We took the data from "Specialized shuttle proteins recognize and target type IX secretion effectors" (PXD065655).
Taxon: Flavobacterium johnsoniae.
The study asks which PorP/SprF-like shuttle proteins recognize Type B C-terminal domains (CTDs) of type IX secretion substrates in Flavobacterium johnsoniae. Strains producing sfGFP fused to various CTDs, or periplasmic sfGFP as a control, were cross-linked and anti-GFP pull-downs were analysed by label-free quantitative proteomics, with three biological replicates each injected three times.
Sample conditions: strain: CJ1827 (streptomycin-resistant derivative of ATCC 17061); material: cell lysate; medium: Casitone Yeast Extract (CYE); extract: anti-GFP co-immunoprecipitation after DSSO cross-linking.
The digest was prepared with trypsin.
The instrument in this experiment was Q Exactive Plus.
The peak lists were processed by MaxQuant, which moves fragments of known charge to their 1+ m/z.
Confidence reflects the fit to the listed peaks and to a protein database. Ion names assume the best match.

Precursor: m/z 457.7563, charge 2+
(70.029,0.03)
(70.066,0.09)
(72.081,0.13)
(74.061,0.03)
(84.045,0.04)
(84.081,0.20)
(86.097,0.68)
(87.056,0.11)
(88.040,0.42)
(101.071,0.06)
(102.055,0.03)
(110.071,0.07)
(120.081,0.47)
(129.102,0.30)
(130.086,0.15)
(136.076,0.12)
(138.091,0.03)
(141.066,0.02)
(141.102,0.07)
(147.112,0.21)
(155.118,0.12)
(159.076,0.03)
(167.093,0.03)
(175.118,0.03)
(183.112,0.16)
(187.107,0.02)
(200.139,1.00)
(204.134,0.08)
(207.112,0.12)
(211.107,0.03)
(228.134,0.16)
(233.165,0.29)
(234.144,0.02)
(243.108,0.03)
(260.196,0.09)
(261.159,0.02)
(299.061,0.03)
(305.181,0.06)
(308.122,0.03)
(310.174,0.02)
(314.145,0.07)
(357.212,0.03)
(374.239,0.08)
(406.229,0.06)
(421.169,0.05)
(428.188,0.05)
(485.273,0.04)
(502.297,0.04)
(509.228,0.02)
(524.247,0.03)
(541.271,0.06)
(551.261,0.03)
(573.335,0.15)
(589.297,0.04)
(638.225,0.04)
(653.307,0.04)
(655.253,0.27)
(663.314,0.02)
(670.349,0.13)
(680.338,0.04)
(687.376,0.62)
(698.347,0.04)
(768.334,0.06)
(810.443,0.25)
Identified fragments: 147.11 y1 +K, 260.20 y2 +L, 374.24 y3 +N, 502.30 y4 +Q, 573.34 y5 +A, 687.38 y6 +N, 228.13 b2 +NI, 541.27 b5 +NAQ, 129.10 y1-H2O, 130.09 y1-NH3, 357.21 y3-NH3, 485.27 y4-NH3, 670.35 y6-NH3, 211.11 b2-NH3, 524.25 b5-NH3, 87.06 a1, 200.14 a2, 243.11 internal QN, 314.15 internal NAQ, 428.19 internal NAQN, 84.05 imm Q-NH3, 84.08 imm K-NH3, 86.10 imm L/I, 101.07 imm Q
Top hit: NINAQNLK (prob. 0.99)
Modifications: none; Chemical formula: C38H67N13O13; Error: -0.1 ppm; Matched intensity: 55%; Cleavages seen: 6 of 7; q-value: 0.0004; Protein match: Ankyrin (Fjoh_4067, A5FCJ6); Location: 319-326; Order not fixed by the main ion series: N1-I2